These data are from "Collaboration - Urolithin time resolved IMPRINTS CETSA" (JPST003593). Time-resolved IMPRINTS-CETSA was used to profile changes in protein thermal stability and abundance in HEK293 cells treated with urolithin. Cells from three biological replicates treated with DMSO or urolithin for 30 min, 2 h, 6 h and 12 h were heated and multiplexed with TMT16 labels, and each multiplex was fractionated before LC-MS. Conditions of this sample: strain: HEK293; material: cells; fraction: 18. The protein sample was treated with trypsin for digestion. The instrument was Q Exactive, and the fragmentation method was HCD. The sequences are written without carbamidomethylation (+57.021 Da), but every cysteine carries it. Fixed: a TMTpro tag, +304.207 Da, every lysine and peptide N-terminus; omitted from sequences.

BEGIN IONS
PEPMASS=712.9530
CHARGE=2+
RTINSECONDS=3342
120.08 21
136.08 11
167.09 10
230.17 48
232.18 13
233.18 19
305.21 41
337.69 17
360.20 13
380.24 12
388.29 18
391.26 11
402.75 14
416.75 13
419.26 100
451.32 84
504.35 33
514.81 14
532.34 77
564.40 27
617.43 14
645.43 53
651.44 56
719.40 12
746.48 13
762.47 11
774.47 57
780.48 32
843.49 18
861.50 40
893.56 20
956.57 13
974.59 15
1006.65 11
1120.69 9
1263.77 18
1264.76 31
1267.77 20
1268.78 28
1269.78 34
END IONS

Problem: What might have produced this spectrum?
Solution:
1. NLLESLK, very strong, 99%

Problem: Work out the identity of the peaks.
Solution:
mz,ion
451.32,y_1+
564.40,y_2+
651.44,y_3+
780.48,y_4+
893.56,y_5+
1006.65,y_6+
419.26,b_1+
532.34,b_2+
645.43,b_3+
774.47,b_4+
861.50,b_5+
974.59,b_6+
762.47,y_4-H2O+
843.49,b_5-H2O+
956.57,b_6-H2O+
391.26,a_1+
504.35,a_2+
617.43,a_3+
746.48,a_4+
305.21,intact tag

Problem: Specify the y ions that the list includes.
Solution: y1, y2, y3, y4, y5 and y6.